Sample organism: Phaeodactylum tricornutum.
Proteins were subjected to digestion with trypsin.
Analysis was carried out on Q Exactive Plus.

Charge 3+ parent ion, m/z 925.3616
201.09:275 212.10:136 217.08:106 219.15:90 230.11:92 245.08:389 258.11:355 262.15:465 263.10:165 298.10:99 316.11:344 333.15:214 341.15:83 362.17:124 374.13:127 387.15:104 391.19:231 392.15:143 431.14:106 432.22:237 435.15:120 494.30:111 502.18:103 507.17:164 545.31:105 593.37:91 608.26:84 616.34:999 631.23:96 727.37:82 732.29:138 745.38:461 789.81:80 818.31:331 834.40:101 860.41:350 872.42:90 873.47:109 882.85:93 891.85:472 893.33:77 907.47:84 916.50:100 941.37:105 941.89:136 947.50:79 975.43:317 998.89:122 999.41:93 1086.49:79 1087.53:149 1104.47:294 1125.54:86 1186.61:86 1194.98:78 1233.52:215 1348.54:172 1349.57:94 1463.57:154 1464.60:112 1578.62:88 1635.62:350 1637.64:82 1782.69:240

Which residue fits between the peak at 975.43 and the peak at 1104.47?
For a gap of 129.04, the match is glutamate (E), with residue mass 129.04.

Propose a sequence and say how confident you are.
{"ADAEDEFDVFGDDDEEDDEPKESR": "99%"}

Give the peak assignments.
internal AE 201.09; internal ES 217.08; a3 230.11; internal ED 245.08; b3 258.11; y2 262.15; internal FD 263.10; internal DAE-H2O 298.10; internal DAE 316.11; internal FDV 362.17; b4 387.15; y3 391.19; internal DEF 392.15; internal DAED 431.14; internal FGDD 435.15; b5 502.18; internal DEFD 507.17; y10-H2O²⁺ 608.26; y5 616.34; b6 631.23; y6-H2O 727.37; y12²⁺ 732.29; y6 745.38; y13²⁺ 789.81; y14²⁺ 818.31; y7 860.41; y15-H2O²⁺ 882.85; y15²⁺ 891.85; y16²⁺ 941.37; y8 975.43; y17²⁺ 998.89; y9 1104.47; y10 1233.52; y11 1348.54; y12 1463.57; y14 1635.62; y15 1782.69

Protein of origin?
Translation elongation factor EF1B beta/delta subunit guanine nucleotide exchange domain-containing protein (PTTT1_LOCUS23195, A0A8J9X2J4), residues 123 to 146.

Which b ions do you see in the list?
b3, b4, b5 and b6.

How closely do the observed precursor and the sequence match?
Theory gives m/z 925.3618; the error is then -0.2 ppm.